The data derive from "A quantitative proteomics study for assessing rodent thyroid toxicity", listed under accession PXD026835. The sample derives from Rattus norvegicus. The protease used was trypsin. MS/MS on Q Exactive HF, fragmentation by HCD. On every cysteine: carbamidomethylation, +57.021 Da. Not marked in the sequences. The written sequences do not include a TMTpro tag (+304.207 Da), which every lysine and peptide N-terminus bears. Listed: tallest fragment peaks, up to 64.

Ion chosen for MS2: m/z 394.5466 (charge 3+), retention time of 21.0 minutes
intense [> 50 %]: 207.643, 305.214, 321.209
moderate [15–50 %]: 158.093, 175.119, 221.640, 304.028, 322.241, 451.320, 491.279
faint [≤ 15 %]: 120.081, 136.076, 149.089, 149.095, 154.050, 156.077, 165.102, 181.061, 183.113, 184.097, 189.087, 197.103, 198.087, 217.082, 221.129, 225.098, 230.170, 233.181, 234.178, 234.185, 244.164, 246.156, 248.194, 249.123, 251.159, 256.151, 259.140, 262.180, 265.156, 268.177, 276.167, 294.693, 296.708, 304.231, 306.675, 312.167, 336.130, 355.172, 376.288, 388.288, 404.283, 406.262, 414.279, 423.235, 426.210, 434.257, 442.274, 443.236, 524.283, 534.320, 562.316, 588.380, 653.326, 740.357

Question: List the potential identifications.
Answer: HSETFTR (prob. 99%)

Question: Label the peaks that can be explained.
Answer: 175.119 (y1) | 276.167 (y2) | 423.235 (y3) | 524.283 (y4) | 653.326 (y5) | 740.357 (y6) | 442.274 (b1) | 221.640 (b1^2) | 265.156 (b2^2) | 158.093 (y1-NH3) | 259.140 (y2-NH3) | 256.151 (b2-H2O^2) | 414.279 (a1) | 120.081 (imm. F) | 305.214 (intact tag)

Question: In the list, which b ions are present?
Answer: b1 and b2.

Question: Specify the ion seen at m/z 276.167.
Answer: m/z 276.167 = y2; the last 2 residues (TR), charge 1+.

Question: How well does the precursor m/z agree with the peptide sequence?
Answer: The expected m/z is 394.5460, making the error +1.6 ppm.

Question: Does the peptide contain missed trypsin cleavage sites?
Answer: Missed sites: 0.